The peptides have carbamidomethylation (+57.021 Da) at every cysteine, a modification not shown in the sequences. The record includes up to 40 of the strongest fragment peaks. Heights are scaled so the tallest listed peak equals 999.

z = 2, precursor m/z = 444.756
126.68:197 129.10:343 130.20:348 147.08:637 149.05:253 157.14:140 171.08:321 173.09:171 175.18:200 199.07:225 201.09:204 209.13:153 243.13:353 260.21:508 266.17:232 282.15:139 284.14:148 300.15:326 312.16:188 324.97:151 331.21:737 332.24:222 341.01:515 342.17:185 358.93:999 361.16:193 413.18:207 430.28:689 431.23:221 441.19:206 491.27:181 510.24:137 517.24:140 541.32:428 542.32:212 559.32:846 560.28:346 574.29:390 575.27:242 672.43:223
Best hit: ESLEVALK
P(correct): 99%
Modified residues: none
Formula: C39H69N9O14
Matched intensity: 41%
Protein match: Nuclear transport factor 2 family protein (Tery_0206, Q119X9)
Location: 79-86
Taxon: Trichodesmium erythraeum
Annotated peaks:
m/z 147.08: y1
m/z 260.21: y2
m/z 331.21: y3
m/z 430.28: y4
m/z 559.32: y5
m/z 672.43: y6
m/z 129.10: y1-H2O
m/z 199.07: b2-H2O
m/z 312.16: b3-H2O
m/z 441.19: b4-H2O
m/z 431.23: y4 13C
m/z 560.28: y5 13C

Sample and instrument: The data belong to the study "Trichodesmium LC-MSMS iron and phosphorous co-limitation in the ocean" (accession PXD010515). The sample comes from Trichodesmium erythraeum IMS101. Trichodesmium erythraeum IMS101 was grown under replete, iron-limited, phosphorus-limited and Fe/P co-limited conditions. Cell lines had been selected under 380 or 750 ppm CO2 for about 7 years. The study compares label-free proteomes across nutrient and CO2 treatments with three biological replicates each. Recorded for this sample: strain: IMS101. Enzymatic digestion was performed using trypsin. The instrument used was Orbitrap Fusion. Fragment tolerance: 0.5 m/z.